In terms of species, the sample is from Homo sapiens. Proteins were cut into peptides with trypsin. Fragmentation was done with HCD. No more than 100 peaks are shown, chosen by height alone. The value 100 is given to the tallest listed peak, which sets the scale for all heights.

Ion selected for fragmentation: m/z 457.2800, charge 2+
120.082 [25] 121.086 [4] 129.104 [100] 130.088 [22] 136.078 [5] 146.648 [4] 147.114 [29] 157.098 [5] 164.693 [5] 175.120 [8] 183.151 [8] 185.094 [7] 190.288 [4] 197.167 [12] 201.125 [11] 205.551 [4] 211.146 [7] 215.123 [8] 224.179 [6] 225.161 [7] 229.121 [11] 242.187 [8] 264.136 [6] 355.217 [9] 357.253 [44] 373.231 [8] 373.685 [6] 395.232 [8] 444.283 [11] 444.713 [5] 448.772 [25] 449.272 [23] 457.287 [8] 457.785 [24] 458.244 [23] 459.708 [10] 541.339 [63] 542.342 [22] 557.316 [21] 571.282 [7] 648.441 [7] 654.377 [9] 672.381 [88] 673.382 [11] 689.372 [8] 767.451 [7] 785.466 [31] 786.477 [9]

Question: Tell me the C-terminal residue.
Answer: The residue is lysine (K).

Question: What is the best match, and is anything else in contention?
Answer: KLMPSPLK
Estimated confidence: fairly confident
Could also be: none close

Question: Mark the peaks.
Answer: 129.104 [y1-18], 130.088 [y1-17], 147.114 [y1], 157.098 [PS-28 internal], 183.151 [PL-28 internal], 185.094 [PS internal], 211.146 [PL internal], 224.179 [b2-18], 225.161 [b2-17], 242.187 [b2], 355.217 [b3-18], 357.253 [y3], 373.231 [b3], 395.232 [PSPL internal], 444.283 [y4], 448.772 [parent-17^2+], 449.272 [parent-17^2+ iso1], 457.287 [parent^2+], 541.339 [y5], 542.342 [y5 iso1], 557.316 [b5], 672.381 [y6], 673.382 [y6 iso1], 767.451 [b7], 785.466 [y7]

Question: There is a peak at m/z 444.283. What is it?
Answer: m/z 444.283 is due to y4, that is, the last 4 residues (SPLK), charge 1+.

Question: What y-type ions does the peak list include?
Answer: y1, y3, y4, y5, y6 and y7.